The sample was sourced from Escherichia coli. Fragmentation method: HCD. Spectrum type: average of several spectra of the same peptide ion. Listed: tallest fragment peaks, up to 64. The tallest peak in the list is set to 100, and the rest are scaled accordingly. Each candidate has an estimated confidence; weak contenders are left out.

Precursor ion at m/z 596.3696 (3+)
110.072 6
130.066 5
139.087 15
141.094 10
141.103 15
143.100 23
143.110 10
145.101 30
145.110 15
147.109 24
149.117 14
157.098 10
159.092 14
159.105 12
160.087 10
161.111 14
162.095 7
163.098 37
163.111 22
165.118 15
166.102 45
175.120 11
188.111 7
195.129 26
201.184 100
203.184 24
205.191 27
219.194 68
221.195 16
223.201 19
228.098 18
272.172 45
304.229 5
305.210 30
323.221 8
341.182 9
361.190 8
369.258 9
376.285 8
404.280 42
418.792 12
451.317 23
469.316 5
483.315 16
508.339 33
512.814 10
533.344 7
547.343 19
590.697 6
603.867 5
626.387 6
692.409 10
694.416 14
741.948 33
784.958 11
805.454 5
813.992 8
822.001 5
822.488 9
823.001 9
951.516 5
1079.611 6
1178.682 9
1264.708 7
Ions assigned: 451.317 (y1), 508.339 (y2), 694.416 (y3), 951.516 (y5), 692.409 (y6^2), 404.280 (b1), 418.792 (b2^2), 483.315 (b3^2), 547.343 (b4^2), 805.454 (y4-NH3), 376.285 (a1), 590.697 (parent-NH3^3), 159.092 (immonium W), 305.210 (cleaved tag)
Leading candidate: [iTRAQ8plex]-VK[iTRAQ8plex]EQWGK[iTRAQ8plex] (confident)
PTMs: an iTRAQ 8-plex tag on the N-terminus, an iTRAQ 8-plex tag on K2 and an iTRAQ 8-plex tag on K7
Calculated monoisotopic mass: 1786.0869 Da
Matched intensity: 21%
Bonds covered: 6 of 6
Protein match: UPF0337 protein YjbJ (yjbJ, P68206)
Organism: Escherichia coli